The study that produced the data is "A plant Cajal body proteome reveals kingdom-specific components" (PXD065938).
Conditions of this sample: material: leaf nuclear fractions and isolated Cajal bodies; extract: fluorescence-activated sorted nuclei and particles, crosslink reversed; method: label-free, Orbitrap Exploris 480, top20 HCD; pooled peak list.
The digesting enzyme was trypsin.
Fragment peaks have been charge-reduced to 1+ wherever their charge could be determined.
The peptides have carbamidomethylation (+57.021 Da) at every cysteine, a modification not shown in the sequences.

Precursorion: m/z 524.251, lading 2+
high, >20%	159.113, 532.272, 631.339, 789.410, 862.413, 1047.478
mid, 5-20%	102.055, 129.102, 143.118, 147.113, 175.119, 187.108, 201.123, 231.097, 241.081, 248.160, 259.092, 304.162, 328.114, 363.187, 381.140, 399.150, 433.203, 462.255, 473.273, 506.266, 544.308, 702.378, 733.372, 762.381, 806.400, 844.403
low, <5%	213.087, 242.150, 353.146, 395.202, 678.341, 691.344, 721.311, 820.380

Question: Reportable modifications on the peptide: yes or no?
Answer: None to report.

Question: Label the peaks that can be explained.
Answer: 102.055 [a1] | 175.119 [y1] | 231.097 [a2] | 241.081 [b2-H2O] | 259.092 [b2] | 304.162 [y2] | 328.114 [b3-H2O] | 399.150 [b4-H2O] | 433.203 [y3] | 532.272 [y4] | 631.339 [y5] | 702.378 [y6] | 789.410 [y7]

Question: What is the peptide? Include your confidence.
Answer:
* EESAVVEER	0.99

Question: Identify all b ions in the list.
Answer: b2.

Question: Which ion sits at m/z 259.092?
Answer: What appears at m/z 259.092 is b2, namely the first 2 residues (EE), charge 1+.

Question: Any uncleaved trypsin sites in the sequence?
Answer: Missed cleavages: none.

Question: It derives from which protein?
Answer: Uncharacterized aarF domain-containing protein kinase At1g79600, chloroplastic (LOC104220054, A0A1U7VS18, Nicotiana sylvestris), residues 51 to 59; number of other genes with the same peptide: 2.